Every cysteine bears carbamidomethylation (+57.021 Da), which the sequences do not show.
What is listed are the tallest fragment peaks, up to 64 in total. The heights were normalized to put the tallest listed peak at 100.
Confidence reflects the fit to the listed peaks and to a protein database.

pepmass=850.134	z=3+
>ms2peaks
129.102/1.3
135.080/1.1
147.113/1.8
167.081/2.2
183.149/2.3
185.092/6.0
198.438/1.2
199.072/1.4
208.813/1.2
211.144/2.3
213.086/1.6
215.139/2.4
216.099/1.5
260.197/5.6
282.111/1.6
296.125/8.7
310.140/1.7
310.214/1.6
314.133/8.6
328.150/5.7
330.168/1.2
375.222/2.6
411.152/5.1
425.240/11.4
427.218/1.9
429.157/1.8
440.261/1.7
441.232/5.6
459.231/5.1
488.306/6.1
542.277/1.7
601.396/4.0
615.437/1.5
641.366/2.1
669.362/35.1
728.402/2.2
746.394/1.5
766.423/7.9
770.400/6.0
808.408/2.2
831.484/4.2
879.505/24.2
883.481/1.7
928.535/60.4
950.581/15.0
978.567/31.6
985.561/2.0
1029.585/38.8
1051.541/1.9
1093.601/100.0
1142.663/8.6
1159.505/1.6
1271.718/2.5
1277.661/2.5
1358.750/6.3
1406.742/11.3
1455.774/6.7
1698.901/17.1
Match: STNRPLPLVDPSEITPTEILDLK
Posterior probability: 99%
Also possible: none
PTMs: none | Formula: C113H190N28O38 | Calculated monoisotopic mass: 2547.3796 Da | Share of listed intensity explained: 90% | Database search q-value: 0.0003 | Residues whose order the peaks leave open: S1-R4, P5-L6, T17-E18
Fragment annotation: 129.10 is y1-H2O, 147.11 is y1, 167.08 is int PS-H2O, 183.15 is int PL-CO, 185.09 is int PS, 211.14 is int PL, 213.09 is int DP, 215.14 is int IT, 216.10 is int TN, 260.20 is y2, 296.13 is int PSE-H2O, 310.14 is int PTE-H2O, 310.21 is int PLV, 314.13 is int PSE, 328.15 is int PTE, 330.17 is int SEI, 375.22 is y3, 425.24 is int PLVD, 427.22 is int PSEI, 440.26 is b8++, 441.23 is int EITP, 459.23 is b4, 488.31 is y4, 601.40 is y5, 669.36 is b6, 728.40 is y13++, 766.42 is b7, 831.48 is y7, 879.51 is b8, 883.48 is y16-NH3++, 928.54 is y8, 950.58 is a9, 978.57 is b9, 1029.59 is y9, 1093.60 is b10, 1142.66 is y10, 1271.72 is y11, 1277.66 is b12, 1358.75 is y12, 1406.74 is b13, 1455.77 is y13

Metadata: Species listed for the study: Spodoptera frugiperda and Trichoplusia ni. Experimental condition: strain: High Five; material: cells; extract: tryptic peptides, high pH reversed-phase prefractionated; method: MaxQuant Andromeda peak list, HCD FTMS. The proteins were cleaved with trypsin. Note that fragments of known charge are reported as if singly charged.